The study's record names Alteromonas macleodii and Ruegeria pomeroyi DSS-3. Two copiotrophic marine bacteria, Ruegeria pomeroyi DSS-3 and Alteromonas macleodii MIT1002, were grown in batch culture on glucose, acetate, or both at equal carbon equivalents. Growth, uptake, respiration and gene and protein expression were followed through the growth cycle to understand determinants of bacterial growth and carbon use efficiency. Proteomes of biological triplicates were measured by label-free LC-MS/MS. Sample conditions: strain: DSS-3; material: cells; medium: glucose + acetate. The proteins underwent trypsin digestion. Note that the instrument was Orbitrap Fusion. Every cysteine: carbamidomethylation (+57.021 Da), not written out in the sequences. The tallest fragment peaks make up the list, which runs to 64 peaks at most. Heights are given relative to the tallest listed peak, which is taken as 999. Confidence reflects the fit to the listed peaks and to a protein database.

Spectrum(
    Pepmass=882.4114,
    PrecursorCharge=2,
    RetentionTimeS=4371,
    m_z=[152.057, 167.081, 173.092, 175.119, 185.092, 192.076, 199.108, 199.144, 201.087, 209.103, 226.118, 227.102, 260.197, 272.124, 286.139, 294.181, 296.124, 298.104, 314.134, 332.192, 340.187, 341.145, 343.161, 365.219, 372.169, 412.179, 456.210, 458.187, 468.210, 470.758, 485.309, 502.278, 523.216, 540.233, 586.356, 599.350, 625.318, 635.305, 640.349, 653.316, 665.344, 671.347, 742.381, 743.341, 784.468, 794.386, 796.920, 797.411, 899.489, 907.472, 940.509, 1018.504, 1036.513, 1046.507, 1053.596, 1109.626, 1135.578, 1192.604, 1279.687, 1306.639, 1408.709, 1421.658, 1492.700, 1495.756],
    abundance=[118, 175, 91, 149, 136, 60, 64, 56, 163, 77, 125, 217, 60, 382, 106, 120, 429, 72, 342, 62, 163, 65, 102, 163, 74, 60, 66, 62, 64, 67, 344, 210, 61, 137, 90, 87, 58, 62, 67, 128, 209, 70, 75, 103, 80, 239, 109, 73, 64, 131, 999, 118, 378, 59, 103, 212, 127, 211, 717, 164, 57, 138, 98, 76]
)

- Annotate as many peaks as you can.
  294.181 y2 +FK | 365.219 y3 +A | 502.278 y4 +H | 665.344 y5 +Y | 794.386 y6 +E | 907.472 y7 +I | 1036.513 y8 +E | 1135.578 y9 +V | 1192.604 y10 +G | 1306.639 y11 +N | 1421.658 y12 +D | 1492.700 y13 +A | 272.124 b3 +AAE | 343.161 b4 +A | 458.187 b5 +D | 1018.504 y8-H2O | 286.139 internal GVE | 372.169 internal YHA

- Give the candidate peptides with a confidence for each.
  AAEADNGVEIEYHAFK
Reliability: 99%
Probable second peptide in the scan: VVDGLGNPIDGKGPINAK, 2+, precursor 882.49. Ions: 199.144 b2 | 332.192 y3 | 599.350 y6 | 784.468 y8 | 899.489 y9 | 1109.626 y11